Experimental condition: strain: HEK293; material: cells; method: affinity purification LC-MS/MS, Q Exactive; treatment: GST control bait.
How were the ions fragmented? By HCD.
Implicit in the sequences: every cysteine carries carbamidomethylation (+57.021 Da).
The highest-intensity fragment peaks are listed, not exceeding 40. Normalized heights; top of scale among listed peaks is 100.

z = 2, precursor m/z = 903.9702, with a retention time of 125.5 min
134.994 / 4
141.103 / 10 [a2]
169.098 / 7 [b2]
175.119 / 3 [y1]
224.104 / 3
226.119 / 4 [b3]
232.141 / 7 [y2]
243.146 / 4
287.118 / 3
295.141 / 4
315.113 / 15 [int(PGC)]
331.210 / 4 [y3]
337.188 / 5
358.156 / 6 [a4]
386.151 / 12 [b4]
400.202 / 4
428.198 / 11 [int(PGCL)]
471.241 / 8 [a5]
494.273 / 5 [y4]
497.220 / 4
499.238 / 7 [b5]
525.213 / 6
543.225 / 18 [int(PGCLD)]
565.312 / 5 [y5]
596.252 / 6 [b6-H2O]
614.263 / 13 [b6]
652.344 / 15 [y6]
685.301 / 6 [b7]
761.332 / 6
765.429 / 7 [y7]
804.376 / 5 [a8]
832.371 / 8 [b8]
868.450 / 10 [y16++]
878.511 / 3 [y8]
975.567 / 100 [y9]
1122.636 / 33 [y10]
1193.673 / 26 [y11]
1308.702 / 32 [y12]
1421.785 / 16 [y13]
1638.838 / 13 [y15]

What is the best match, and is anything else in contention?
APGCLDAFPLLSAYVGR
Reliability: 99%
Also possible: n/a

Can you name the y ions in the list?
y1, y2, y3, y4, y5, y6, y7, y8, y9, y10, y11, y12, y13, y15 and y16.

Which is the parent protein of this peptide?
Glutathione S-transferase P (GSTP1, P09211), residues 167 to 183.

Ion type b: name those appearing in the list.
b2, b3, b4, b5, b6, b7 and b8.

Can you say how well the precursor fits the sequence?
Against the calculated m/z of 903.9640, the error is +6.9 ppm.